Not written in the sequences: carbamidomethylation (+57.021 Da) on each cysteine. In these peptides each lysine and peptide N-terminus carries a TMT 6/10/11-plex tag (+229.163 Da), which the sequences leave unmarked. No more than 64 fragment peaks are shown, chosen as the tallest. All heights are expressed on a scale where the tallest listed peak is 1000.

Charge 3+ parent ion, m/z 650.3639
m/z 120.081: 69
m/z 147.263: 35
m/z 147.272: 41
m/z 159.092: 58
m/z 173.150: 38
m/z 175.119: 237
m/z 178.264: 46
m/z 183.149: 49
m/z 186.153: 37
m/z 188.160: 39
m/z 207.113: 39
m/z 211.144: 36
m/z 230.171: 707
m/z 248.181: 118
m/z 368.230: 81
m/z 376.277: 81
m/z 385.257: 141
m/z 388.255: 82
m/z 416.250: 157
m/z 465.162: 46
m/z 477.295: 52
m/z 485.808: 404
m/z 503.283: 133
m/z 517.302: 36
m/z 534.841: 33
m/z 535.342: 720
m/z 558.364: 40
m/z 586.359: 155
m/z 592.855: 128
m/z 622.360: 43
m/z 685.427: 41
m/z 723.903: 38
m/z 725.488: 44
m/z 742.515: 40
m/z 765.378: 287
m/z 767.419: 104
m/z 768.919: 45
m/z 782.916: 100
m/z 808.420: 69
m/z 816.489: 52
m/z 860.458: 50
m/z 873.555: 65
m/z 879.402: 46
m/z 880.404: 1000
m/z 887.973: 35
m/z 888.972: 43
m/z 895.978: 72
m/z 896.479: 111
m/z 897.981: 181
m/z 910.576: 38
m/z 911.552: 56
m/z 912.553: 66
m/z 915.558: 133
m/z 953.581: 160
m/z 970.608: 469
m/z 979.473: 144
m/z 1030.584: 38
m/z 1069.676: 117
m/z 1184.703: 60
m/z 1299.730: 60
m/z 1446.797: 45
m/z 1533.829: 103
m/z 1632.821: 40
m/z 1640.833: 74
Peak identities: 120.081: Imm-F, 159.092: Imm-W, 175.119: y1, 183.149: internal PL-CO, 211.144: internal PL, 230.171: tag ion, 368.230: y3-NH3, 385.257: y3, 388.255: a1, 416.250: b1, 465.162: internal SFDD, 477.295: y6-NH3 2+, 485.808: y6 2+, 503.283: b2, 535.342: y7 2+, 586.359: internal PMK, 592.855: y8 2+, 622.360: a3, 685.427: internal VPMK, 723.903: y10 2+, 725.488: y4-NH3, 742.515: y4, 765.378: b4, 767.419: y11 2+, 782.916: b9 2+, 873.555: y5, 880.404: b5, 953.581: y6-NH3, 970.608: y6, 979.473: b6, 1069.676: y7, 1184.703: y8, 1299.730: y9, 1446.797: y10, 1533.829: y11
Peptide: WSFDDVPMKPLR
ID confidence: 99%
Precursor error: +2.7 ppm
Matched intensity: 78%
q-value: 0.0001
Species: Cricetulus griseus
Neutral mass: 1948.070 Da

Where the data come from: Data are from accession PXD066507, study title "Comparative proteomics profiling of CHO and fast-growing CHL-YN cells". The sample originates from Cricetulus griseus. Proteins were proteolysed with trypsin. Fragmentation was carried out by HCD, with Orbitrap Fusion Lumos as the instrument.